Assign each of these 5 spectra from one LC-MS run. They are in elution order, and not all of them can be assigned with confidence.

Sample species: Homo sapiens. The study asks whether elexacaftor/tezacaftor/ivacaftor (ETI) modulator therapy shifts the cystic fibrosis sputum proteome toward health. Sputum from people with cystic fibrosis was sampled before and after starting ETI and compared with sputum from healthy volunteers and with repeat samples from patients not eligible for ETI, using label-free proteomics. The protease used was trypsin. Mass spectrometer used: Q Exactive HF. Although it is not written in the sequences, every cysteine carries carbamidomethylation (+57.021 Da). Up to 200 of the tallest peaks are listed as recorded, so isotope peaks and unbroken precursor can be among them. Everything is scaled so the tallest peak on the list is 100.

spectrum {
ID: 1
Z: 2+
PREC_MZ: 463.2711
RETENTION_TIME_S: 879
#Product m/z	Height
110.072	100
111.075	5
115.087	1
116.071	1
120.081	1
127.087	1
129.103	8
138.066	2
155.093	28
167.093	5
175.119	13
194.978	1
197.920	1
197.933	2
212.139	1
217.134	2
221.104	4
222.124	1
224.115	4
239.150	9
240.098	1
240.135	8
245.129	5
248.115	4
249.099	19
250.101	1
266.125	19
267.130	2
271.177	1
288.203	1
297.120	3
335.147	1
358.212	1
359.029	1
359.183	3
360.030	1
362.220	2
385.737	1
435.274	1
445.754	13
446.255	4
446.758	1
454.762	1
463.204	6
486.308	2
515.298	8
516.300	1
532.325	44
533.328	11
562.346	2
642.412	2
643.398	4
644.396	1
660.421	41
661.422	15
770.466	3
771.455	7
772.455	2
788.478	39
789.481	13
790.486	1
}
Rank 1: HQKPFIR, firm, 99%
Bond coverage: 6 of 6; Organism: Homo sapiens; Neutral mass: 924.528 Da; Peptide ends: one end was not made by the enzyme
Identified fragments:
ion	m/z
y1	175.119
y2	288.203
y3	435.274
y4	532.325
y5	660.421
y6	788.478
b2	266.125
y2-NH3	271.177
y4-NH3	515.298
y5-NH3	643.398
y6-NH3	771.455
b2-H2O	248.115
b2-NH3	249.099
precursor-NH3(2+)	454.762
PF-CO internal	217.134
PF internal	245.129
PFI internal	358.212
KPFI internal	486.308
immonium H	110.072
immonium F	120.081
immonium H+i	111.075
b2-NH3+i	250.101
b2+i	267.130
y4-NH3+i	516.300
y4+i	533.328
y5-NH3+i	644.396
y5+i	661.422
y6-NH3+i	772.455
y6+i	789.481
y6+2i	790.486

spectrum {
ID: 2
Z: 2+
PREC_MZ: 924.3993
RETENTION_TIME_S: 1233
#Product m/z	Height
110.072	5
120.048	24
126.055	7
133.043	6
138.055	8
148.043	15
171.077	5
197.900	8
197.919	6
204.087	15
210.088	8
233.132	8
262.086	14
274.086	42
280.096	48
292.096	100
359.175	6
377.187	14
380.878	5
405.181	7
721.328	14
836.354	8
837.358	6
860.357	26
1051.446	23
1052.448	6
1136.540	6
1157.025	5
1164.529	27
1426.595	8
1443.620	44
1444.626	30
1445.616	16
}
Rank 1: GSM[+15.9949]IPNGESVHDSGAICT, tentative, 60%; else anything else, tentative, 40%
Neutral mass: 1846.784 Da
Identified fragments:
ion	m/z
y2	280.096
y8	860.357
y14	1443.620
b3	292.096
b4	405.181
y2-H2O	262.086
y14-NH3	1426.595
b3-H2O	274.086
a4	377.187
immonium H	110.072
immonium C(cam)	133.043
y14+i	1444.626

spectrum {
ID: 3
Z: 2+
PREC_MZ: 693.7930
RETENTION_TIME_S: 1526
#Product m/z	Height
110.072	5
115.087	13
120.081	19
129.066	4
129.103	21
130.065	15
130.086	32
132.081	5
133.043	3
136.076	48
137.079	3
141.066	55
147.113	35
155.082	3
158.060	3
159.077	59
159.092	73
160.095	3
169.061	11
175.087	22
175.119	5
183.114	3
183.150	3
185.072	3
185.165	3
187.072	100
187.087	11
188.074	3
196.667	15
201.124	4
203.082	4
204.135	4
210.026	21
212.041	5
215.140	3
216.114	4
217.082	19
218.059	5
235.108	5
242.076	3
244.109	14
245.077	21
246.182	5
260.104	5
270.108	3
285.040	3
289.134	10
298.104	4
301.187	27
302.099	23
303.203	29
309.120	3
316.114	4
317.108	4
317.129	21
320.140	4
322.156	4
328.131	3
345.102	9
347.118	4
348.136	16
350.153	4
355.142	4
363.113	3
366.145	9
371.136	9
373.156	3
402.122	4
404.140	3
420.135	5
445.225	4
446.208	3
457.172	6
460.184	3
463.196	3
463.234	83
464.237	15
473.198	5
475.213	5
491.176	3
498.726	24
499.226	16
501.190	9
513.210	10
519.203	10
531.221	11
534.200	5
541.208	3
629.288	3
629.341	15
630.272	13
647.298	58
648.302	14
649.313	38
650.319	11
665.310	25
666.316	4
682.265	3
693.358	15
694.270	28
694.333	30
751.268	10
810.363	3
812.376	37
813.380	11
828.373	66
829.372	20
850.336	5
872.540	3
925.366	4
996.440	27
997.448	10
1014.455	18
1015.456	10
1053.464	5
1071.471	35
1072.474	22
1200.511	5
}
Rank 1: ADEGWYW[+15.9949]CGVK, tentative, 55%; else ADEGW[+15.9949]YWCGVK, speculative, 20%; else anything else, speculative, 25%
Positional isomers that this scan does not fully resolve.
Neutral mass: 1385.571 Da
Identified fragments (best match):
ion	m/z
y1	147.113
y2	246.182
y3	303.203
y4	463.234
y5	665.310
y6	828.373
y7	1014.455
y8	1071.471
y9	1200.511
b2	187.072
b3	316.114
y1-H2O	129.103
y1-NH3	130.086
y4-H2O	445.225
y4-NH3	446.208
b2-H2O	169.061
b3-H2O	298.104
b5-H2O	541.208
a2	159.077
GW-CO internal	216.114
DE-CO internal	217.082
CG internal	218.059
GW internal	244.109
DE internal	245.077
DEG internal	302.099
CGV internal	317.129
WY-CO internal	322.156
WY internal	350.153
W[+15.9949]C internal	363.113
YW[+15.9949] internal	366.145
W[+15.9949]CG internal	420.135
W[+15.9949]CGV internal	519.203
immonium C(cam)	133.043
immonium Y	136.076
immonium W	159.092
immonium Y+i	137.079
immonium W+i	160.095
b2+i	188.074
y4+i	464.237
y5+i	666.316
y6+i	829.372
y7+i	1015.456
y8+i	1072.474

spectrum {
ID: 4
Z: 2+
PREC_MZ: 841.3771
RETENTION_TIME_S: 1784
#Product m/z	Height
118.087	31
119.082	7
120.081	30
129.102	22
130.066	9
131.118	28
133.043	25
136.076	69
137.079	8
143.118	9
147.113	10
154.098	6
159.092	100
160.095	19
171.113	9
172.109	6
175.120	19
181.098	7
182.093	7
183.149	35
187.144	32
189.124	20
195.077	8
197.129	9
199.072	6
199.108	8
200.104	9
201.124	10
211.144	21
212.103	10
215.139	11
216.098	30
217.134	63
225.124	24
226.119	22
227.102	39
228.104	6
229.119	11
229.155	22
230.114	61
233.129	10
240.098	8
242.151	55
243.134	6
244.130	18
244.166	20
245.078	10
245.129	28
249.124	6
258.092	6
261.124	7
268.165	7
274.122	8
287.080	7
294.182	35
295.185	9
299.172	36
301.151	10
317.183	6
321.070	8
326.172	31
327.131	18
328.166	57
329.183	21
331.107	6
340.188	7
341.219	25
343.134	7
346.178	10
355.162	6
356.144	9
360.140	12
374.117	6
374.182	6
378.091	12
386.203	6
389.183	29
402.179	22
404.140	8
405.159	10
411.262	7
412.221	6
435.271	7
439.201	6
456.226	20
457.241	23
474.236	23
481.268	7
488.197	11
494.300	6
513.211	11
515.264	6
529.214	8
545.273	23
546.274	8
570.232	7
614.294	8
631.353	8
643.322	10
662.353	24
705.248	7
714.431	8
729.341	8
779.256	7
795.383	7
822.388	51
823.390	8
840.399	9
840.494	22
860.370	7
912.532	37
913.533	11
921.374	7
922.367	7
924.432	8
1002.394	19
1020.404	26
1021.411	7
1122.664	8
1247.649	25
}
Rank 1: LQSGAWGCCPFTQAV, firm, 99%
Bond coverage: 10 of 14; Organism: Homo sapiens; Neutral mass: 1680.740 Da; Peptide ends: one end was not made by the enzyme
Identified fragments:
ion	m/z
y1	118.087
y2	189.124
y3	317.183
y6	662.353
y7	822.388
b2	242.151
b3	329.183
b4	386.203
b5	457.241
b6	643.322
b8	860.370
b9	1020.404
y2-H2O	171.113
y3-H2O	299.172
b2-NH3	225.124
b9-H2O	1002.394
SGA internal	216.098
TQA internal	301.151
PFT-H2O internal	328.166
PFT internal	346.178
GCC internal	378.091
SGAW internal	402.179
WGC internal	404.140
CPF internal	405.159
PFTQ internal	474.236
PFTQA internal	545.273
immonium F	120.081
immonium C(cam)	133.043
immonium W	159.092
immonium W+i	160.095
PFTQA internal+i	546.274
y7+i	823.390
b9+i	1021.411

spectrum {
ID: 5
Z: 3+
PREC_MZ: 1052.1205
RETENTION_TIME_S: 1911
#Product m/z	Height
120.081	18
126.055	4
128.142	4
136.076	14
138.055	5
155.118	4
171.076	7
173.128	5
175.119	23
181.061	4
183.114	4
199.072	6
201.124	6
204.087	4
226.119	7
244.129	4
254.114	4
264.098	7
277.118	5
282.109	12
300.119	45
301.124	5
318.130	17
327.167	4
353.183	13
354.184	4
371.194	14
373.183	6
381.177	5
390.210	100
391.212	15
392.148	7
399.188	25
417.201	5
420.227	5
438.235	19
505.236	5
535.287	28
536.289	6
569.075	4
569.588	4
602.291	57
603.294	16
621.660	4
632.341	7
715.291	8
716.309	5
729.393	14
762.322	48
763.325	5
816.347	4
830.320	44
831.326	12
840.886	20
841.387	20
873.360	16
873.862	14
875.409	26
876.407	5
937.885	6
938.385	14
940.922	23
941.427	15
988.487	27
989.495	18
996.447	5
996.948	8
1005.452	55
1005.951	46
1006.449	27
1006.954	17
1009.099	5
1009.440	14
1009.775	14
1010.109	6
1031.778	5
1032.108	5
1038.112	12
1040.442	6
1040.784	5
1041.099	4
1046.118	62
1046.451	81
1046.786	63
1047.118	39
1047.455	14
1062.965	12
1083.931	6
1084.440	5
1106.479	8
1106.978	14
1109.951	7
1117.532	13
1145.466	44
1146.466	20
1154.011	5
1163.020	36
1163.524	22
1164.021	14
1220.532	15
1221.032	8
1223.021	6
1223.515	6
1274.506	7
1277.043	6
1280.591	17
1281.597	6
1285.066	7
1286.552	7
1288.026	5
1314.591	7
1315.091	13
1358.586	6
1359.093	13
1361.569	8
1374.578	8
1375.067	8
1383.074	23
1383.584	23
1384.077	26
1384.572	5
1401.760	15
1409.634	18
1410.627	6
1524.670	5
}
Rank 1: ESTVFEDLSDEAERDEYELLCPDNTR and a sodium ion in place of a proton (+21.982 Da), position not fixed by the fragments, good, 90%
Organism: Homo sapiens; Neutral mass: 3153.340 Da
Identified fragments:
ion	m/z
y1	175.119
y3	390.210
y4	505.236
y5	602.291
y6	762.322
y7	875.409
y8	988.487
y9	1117.532
y10	1280.591
y11	1409.634
y12	1524.670
y13(2+)	840.886
y15(2+)	940.922
y16(2+)	1005.452
y17(2+)	1062.965
y18(2+)	1106.479
y19(2+)	1163.020
y20(2+)	1220.532
y21(2+)	1285.066
y22(2+)	1358.586
b6	715.291
b7	830.320
b10	1145.466
b11	1274.506
b15(2+)	873.360
b16(2+)	937.885
b18(2+)	1083.931
b21(2+)	1277.043
b23(2+)	1383.074
y3-NH3	373.183
y16-H2O(2+)	996.447
y16-NH3(2+)	996.948
y19-H2O(2+)	1154.011
b23-NH3(2+)	1374.578
precursor-H2O(3+)	1046.118
TV-CO internal	173.128
TV-H2O internal	183.114
TV internal	201.124
FE internal	277.118
FED internal	392.148
immonium F	120.081
immonium Y	136.076
y3+i	391.212
y5+i	603.294
y6+i	763.325
b7+i	831.326
y13(2+)+i	841.387
b15(2+)+i	873.862
y7+i	876.407
y15(2+)+i	941.427
y8+i	989.495
y16(2+)+i	1005.951
y16(2+)+2i	1006.449
y16(2+)+3i	1006.954
precursor-H2O(3+)+i	1046.451
precursor-H2O(3+)+2i	1046.786
precursor-H2O(3+)+3i	1047.118
b18(2+)+i	1084.440
y18(2+)+i	1106.978
b10+i	1146.466
y19(2+)+i	1163.524
y19(2+)+2i	1164.021
y20(2+)+i	1221.032
y10+i	1281.597
y22(2+)+i	1359.093
b23(2+)+i	1383.584
b23(2+)+2i	1384.077
b23(2+)+3i	1384.572
y11+i	1410.627